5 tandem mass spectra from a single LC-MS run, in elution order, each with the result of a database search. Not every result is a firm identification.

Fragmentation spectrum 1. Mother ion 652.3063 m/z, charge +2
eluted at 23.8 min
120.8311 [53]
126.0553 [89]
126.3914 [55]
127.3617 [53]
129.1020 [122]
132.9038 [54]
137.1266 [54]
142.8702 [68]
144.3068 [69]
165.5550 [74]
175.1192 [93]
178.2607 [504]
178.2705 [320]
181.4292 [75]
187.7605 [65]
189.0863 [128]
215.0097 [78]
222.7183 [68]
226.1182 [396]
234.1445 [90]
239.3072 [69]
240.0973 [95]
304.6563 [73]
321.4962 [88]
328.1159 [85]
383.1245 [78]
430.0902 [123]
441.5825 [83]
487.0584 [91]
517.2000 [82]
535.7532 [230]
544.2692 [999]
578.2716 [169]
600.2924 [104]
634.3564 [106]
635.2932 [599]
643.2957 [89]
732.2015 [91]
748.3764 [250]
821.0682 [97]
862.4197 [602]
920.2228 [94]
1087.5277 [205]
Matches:
1. SEPQNLGGTAC[Propionamide]R (confidence 70%)
2. something else (confidence 30%)
Precursor neutral mass: 1302.598 Da
Fragment matches:
544.2692 y10 2+
862.4197 y8
635.2932 y6
226.1182 internal PQ
748.3764 y7
535.7532 y10-NH3 2+
1087.5277 y10
578.2716 y5
189.0863 a2
175.1192 y1
643.2957 precursor-H2O 2+

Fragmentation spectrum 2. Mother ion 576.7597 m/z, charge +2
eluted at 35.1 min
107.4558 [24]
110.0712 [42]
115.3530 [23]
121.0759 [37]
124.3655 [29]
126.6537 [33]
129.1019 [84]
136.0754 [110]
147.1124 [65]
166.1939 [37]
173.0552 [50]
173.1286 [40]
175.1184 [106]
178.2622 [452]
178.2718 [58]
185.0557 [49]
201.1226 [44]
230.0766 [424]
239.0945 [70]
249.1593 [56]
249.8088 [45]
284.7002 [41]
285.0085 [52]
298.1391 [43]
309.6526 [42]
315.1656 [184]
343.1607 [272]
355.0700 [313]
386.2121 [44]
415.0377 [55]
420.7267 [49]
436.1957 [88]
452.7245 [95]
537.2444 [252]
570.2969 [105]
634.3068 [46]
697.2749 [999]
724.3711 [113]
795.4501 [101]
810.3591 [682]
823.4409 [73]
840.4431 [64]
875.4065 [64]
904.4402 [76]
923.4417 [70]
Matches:
1. DGGLIC[Carbamidomethyl]TSC[Propionamide]R (confidence 75%)
2. something else (confidence 25%)
Precursor neutral mass: 1151.505 Da
Fragment matches:
697.2749 y5
810.3591 y6
230.0766 b3
343.1607 b4
537.2444 y4
315.1656 a4
175.1184 y1
436.1957 y3
923.4417 y7
173.0552 b2

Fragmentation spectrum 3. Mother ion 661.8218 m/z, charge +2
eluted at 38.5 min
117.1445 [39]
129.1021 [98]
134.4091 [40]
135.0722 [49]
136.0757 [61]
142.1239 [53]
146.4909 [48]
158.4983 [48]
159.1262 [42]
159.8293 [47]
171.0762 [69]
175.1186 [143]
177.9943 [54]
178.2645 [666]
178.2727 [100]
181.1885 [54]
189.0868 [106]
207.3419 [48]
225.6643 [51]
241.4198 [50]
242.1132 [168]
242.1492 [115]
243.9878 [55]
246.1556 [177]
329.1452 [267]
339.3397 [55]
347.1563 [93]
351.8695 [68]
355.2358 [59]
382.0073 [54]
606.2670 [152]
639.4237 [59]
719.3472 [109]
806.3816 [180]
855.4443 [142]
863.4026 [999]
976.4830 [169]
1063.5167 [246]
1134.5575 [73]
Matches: unknown
Precursor neutral mass: 1321.629 Da

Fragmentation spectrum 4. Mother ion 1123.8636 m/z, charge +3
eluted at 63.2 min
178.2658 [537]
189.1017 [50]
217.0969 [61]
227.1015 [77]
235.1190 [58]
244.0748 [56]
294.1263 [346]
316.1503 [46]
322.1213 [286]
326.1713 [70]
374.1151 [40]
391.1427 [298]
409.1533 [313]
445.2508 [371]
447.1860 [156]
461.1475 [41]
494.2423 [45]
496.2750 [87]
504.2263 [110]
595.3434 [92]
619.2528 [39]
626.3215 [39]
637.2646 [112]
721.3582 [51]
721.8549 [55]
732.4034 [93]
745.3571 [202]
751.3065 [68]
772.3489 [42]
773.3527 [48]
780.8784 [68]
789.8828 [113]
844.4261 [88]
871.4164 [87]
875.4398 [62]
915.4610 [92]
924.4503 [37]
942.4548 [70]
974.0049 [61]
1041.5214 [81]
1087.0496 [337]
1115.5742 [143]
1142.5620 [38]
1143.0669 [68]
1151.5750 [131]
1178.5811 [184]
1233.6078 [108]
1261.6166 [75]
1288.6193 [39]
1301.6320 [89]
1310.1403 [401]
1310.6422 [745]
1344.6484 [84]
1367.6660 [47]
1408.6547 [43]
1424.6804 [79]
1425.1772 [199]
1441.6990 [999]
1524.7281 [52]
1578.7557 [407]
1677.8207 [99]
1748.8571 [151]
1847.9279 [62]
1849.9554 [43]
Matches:
1. C[Propionamide]FSIDNPGYEPEVVAVHPGGDTVAVGGADGNVR (confidence 75%)
2. something else (confidence 25%)
Precursor neutral mass: 3368.569 Da
Fragment matches:
1441.6990 y16
1310.6422 y27 2+ isotope
1578.7557 y17
1310.1403 y27 2+
445.2508 y4
294.1263 a2
1087.0496 y23 2+
409.1533 b3
391.1427 b3-H2O
322.1213 b2
745.3571 y8
1425.1772 y29 2+ isotope
447.1860 internal PGYE
1748.8571 y19
1115.5742 y12
1151.5750 y24 2+
789.8828 y17 2+
637.2646 b5
504.2263 b4-H2O
1677.8207 y18
595.3434 internal PEVVAV
915.4610 y10
1301.6320 y27-NH3 2+
844.4261 y9
496.2750 internal PEVVA
1344.6484 y15
1424.6804 y29 2+
227.1015 internal EP
1261.6166 y26 2+
326.1713 internal PEV
780.8784 y17-H2O 2+
751.3065 b6
1143.0669 y24-NH3 2+
1847.9279 y20
974.0049 y21 2+
235.1190 internal HP
721.8549 y16 2+ isotope
1524.7281 y31 2+
721.3582 y16 2+
316.1503 internal SID
619.2528 b5-H2O
1142.5620 y24-H2O 2+

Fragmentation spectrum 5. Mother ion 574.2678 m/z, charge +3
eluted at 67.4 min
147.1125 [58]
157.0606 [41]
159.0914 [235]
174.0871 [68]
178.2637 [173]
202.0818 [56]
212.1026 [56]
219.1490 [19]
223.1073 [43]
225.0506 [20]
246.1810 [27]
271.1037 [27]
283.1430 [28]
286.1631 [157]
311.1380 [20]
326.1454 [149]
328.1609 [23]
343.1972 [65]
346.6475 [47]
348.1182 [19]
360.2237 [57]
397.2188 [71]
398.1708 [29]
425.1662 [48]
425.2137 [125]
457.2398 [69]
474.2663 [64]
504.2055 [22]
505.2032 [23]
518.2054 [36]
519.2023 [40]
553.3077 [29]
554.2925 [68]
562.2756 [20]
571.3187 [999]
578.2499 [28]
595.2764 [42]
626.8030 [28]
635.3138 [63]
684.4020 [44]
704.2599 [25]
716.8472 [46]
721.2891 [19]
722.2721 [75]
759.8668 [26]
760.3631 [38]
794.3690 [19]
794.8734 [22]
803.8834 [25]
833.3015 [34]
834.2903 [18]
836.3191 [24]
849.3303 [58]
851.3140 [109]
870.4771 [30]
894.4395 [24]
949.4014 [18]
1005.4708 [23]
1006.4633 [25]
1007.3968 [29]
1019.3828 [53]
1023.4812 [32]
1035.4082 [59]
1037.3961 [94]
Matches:
1. NSSYFVEWIPNNVK with an aluminium ion in place of three protons (+23.958 Da) (unlocalised) (confidence 90%)
Precursor neutral mass: 1719.782 Da
Fragment matches:
571.3187 y5
159.0914 W immonium
286.1631 y5 2+
326.1454 internal PNN
425.2137 internal PNNV
851.3140 b7
1037.3961 b8
457.2398 y4-NH3
554.2925 y5-NH3
174.0871 a2
343.1972 y3-NH3
474.2663 y4
635.3138 y10 2+
147.1125 y1
360.2237 y3
202.0818 b2
212.1026 internal PN
1019.3828 b8-H2O
716.8472 y11 2+
684.4020 y6
760.3631 y12 2+
833.3015 b7-H2O
1023.4812 y8
870.4771 y7
398.1708 internal SYF
283.1430 internal YF-CO
626.8030 y10-NH3 2+
246.1810 y2
271.1037 b3-H2O
1006.4633 y8-NH3
803.8834 y13 2+
328.1609 internal NNV
1005.4708 y8-H2O
794.8734 y13-H2O 2+
311.1380 internal YF
834.2903 b7-NH3

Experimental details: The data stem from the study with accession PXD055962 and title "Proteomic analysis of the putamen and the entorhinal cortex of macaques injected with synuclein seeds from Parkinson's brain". Conditions of this sample: organism: Papio (baboon). Proteins were subjected to digestion with trypsin. Instrument: Orbitrap Fusion Lumos; fragmentation: HCD.